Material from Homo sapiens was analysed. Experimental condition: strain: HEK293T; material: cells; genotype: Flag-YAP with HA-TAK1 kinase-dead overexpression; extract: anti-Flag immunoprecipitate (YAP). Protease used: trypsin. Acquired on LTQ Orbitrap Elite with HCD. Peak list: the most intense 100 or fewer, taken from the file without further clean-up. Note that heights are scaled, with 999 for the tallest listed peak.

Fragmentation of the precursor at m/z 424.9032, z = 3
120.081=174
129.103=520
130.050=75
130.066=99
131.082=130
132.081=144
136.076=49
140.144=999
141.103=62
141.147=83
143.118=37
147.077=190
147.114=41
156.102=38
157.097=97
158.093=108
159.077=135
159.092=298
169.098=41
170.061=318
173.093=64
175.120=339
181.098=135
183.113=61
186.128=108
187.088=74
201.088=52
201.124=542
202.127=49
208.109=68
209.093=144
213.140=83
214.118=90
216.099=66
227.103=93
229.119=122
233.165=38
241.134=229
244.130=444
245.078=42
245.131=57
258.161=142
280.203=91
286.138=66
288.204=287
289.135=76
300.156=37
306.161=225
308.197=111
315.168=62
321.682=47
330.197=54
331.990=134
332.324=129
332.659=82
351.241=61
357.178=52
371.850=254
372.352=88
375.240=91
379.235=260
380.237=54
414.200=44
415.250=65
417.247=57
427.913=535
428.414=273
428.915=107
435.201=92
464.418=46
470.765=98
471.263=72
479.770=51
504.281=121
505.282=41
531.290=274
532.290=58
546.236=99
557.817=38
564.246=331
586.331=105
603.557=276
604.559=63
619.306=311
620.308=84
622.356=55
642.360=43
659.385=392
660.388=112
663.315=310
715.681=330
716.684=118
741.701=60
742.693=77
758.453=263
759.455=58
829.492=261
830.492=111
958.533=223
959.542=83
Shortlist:
1) TGGVEAVKNELR - firm, 99%
PTMs: none; Chemical formula: C53H93N17O19; Monoisotopic mass: 1271.6834 Da; Mass error: +3.5 ppm; Cleavages seen: 11 of 11; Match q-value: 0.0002; Taxon: Homo sapiens; Precursor neutral mass: 1271.688 Da; Order taken from the database: none
Peak identities: y1 (175.12); y2 (288.20); y3 (417.25); y4 (531.29); y5 (659.39); y5^2+ (330.20); y6 (758.45); y7 (829.49); y7^2+ (415.25); y8 (958.53); y8^2+ (479.77); y10^2+ (557.82); y11^2+ (586.33); b2 (159.08); b3 (216.10); b4 (315.17); y1-NH3 (158.09); y5-NH3 (642.36); y5-NH3^2+ (321.68); y8-H2O^2+ (470.77); a2 (131.08); int(GGV) (214.12); int(VEA) (300.16); int(NEL) (357.18); y8-H2O^2+ isotope (471.26); y4 isotope (532.29); y5 isotope (660.39); y6 isotope (759.46); y7 isotope (830.49); y8 isotope (959.54)